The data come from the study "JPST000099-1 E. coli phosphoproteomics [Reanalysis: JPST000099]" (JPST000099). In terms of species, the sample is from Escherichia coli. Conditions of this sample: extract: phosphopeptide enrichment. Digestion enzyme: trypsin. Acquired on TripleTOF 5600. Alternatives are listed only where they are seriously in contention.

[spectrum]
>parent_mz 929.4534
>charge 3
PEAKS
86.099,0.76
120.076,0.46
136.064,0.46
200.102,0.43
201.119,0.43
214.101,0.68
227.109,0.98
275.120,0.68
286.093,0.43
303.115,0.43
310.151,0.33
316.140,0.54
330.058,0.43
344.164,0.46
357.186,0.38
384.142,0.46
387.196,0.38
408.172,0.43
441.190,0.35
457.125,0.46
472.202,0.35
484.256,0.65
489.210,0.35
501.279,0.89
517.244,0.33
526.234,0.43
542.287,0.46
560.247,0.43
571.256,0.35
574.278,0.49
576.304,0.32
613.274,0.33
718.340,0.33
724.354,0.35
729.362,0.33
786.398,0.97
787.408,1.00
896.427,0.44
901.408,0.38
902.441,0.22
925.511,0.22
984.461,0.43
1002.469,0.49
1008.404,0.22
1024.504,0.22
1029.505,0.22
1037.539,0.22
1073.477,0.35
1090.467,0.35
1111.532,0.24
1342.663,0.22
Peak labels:
  86.099 immonium L/I
  200.102 internal GAA
  275.120 a2
  303.115 b2
  387.196 y3-NH3
  484.256 y4-NH3
  501.279 y4
  517.244 b4
  729.362 y6
  786.398 y7
  901.408 y8
  984.461 y9-H2O
  1002.469 y9
  1090.467 b10
  1342.663 y13
Putative IDs:
1. [+57.0215]-NMITGAAQMDGAILVVAATDGPMPQTR - 35%